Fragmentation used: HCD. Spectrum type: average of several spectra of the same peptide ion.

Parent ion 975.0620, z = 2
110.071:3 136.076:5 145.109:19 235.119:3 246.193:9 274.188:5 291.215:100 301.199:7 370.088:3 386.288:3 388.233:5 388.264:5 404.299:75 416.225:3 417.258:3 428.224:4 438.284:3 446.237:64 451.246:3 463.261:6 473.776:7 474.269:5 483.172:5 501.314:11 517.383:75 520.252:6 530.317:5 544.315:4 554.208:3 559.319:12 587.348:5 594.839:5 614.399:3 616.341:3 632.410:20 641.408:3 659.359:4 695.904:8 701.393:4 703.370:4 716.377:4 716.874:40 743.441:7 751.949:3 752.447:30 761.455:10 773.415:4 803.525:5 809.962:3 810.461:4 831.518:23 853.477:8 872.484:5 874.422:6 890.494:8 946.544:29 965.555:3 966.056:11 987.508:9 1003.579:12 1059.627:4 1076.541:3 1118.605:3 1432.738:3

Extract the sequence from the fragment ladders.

The precursor sits at m/z 975.0620 with charge 2+, so the neutral mass is 1948.109 Da.

Series: y; read from: C-terminus; start: water plus a proton (19.018):
y1 291.215: +272.197 = K(+144.10)
y2 404.299: +113.084 = L/I
y3 517.383: +113.084 = L/I
y4 632.410: +115.027 = D
y5 761.455: +129.045 = E
y6 890.494: +129.039 = E
y7 1003.579: +113.085 = L/I
y8 1118.605: +115.026 = D
Going from the last y ion to the whole peptide (MH+): 830.51 = a gap of unknown composition

b ladder as read from the N-terminus, with a proton (1.007) as the base:
b(n) 446.237: +445.230 = a gap of unknown composition
b(n) 559.319: +113.082 = L/I
b(n) 831.518: +272.199 = K(+144.10)
b(n) 946.544: +115.026 = D
b(n) 1059.627: +113.083 = L/I
b(n) 1432.738: +373.111 = a gap of unknown composition
Last b -> MH+ - H2O (whole peptide): 498.37 = a gap of unknown composition

Partial sequence: (445.230 Da)LK(+144.10)DLEEDLLK(+144.10). Read L as L or I.

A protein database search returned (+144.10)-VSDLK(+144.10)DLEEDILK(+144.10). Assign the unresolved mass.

445.230 Da is (+144.10)-VSD, whose residues add up to 445.229.
Its calculated mass is 1948.109 Da, and the precursor gives 1948.109.

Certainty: confident
Fragment ions: 291.22 y1, 404.30 y2, 517.38 y3, 632.41 y4, 761.46 y5, 890.49 y6, 1003.58 y7, 1118.61 y8, 695.90 y9^2, 752.45 y10^2, 809.96 y11^2, 853.48 y12^2, 446.24 b3, 559.32 b4, 831.52 b5, 946.54 b6, 473.78 b6^2, 1059.63 b7, 530.32 b7^2, 594.84 b8^2, 659.36 b9^2, 1432.74 b10, 716.87 b10^2, 773.42 b11^2, 274.19 y1-NH3, 386.29 y2-H2O, 614.40 y4-H2O, 743.44 y5-H2O, 872.48 y6-H2O, 428.22 b3-H2O, 803.53 a5, 966.06 parent-H2O^2, 388.23 int(K(+144.10)D), 501.31 int(DLK(+144.10)), 616.34 int(DLK(+144.10)D), 145.11 whole tag, 810.46 y11^2+i